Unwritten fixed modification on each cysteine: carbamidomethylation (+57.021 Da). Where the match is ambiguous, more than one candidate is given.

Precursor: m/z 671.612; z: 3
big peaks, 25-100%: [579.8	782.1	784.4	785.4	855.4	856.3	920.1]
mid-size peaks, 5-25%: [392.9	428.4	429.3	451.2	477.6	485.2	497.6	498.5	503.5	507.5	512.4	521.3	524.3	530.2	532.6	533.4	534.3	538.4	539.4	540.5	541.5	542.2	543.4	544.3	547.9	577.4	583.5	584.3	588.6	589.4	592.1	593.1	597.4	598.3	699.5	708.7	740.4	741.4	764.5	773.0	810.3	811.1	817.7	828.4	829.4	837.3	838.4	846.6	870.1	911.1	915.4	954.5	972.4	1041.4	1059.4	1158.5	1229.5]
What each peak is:
mz,ion
451.2,y3
598.3,y4
784.4,y5
392.9,y5^2
855.4,y6
428.4,y6^2
954.5,y7
915.4,b9
972.4,b10
1059.4,b11
530.2,b11^2
1158.5,b12
579.8,b12^2
1229.5,b13
708.7,b14^2
782.1,b15^2
920.1,b17^2
838.4,y6-NH3
584.3,y10-H2O^2
810.3,b8-H2O
699.5,b14-H2O^2
773.0,b15-H2O^2
846.6,b16-H2O^2
521.3,y8^2 or b11-H2O^2
828.4,b8 or y15-H2O^2
1041.4,b11-H2O or y8
785.4,y5 M+1
856.3,y6 M+1
ID: SHDGNMGESGSVAWM[Oxidation]FER [high]
PTMs: oxidation on M15
Explained intensity: 68%
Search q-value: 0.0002
Protein's organism: Bdellovibrio bacteriovorus
Observed mass: 2011.814 Da
Order not shown by the fragments: S1-S9, F16-E17

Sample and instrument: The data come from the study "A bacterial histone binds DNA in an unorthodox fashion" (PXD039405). Conditions of this sample: organism: Bdellovibrio bacteriovorus; material: cells; extract: sucrose gradient top fraction (soluble cytosolic proteins); method: LTQ Orbitrap Velos, CID, 120 min stepped gradient. The proteins were cleaved with trypsin. Precursors were fragmented using CID. The fragment scans are low resolution (about ±0.5 m/z).